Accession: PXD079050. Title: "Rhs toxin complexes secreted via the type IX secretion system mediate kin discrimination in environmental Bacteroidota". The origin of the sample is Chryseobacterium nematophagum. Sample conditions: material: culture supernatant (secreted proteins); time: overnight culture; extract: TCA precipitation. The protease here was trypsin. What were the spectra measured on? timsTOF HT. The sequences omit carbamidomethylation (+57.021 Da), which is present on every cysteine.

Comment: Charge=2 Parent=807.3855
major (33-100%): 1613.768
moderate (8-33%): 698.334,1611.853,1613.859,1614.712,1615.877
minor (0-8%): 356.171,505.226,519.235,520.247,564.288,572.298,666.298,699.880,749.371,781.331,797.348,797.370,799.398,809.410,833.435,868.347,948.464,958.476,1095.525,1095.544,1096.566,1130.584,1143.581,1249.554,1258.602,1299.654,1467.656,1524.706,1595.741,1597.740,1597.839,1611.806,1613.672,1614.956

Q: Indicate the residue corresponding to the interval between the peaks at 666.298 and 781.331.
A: Gap of 115.033 observed, consistent with residue mass 115.027 for aspartate (D).

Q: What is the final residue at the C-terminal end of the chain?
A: The residue is lysine (K).

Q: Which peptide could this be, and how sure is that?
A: AFHYFDSIKDQDK
Estimated probability: 0.99

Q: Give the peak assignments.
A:
- 505.226: y_4
- 833.435: y_7
- 948.464: y_8
- 1095.525: y_9
- 1258.602: y_10
- 698.334: y_11++
- 356.171: b_3
- 519.235: b_4
- 666.298: b_5
- 781.331: b_6
- 1467.656: b_12
- 1524.706: y_12-H2O
- 1613.768: parent

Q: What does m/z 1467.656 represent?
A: The ion b_12 gives the peak at m/z 1467.656; it corresponds to the first 12 residues (AFHYFDSIKDQD), charge 1+.

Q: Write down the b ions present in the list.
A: b3, b4, b5, b6 and b12.